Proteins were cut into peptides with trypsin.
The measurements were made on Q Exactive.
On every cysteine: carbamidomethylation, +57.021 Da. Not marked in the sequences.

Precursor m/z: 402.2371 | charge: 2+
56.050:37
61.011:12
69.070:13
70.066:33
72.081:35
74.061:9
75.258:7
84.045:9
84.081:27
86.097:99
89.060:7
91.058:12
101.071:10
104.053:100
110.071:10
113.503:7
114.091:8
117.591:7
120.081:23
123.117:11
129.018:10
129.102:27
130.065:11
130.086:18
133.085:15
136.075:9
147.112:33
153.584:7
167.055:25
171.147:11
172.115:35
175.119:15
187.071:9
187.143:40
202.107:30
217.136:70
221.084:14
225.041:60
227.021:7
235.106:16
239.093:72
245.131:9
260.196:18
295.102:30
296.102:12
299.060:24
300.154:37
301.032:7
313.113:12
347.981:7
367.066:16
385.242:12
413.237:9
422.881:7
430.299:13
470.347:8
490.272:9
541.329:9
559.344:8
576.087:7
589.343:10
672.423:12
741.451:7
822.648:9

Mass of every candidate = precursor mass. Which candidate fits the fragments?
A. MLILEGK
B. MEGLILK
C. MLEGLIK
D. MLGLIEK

Answer: C
Ion matches (b and y): 4 for A, 3 for B, 6 for C and 4 for D.

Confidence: almost certain, 98%
Annotated peaks: immonium E-H2O 84.045; immonium K-NH3 84.081; immonium L/I 86.097; immonium M 104.053; y1-H2O 129.102; y1-NH3 130.086; y1 147.112; a2 217.136; b2 245.131; y2 260.196; internal LEG 300.154; internal LEGL 413.237; y4 430.299; y5-H2O 541.329; y5 559.344; y6 672.423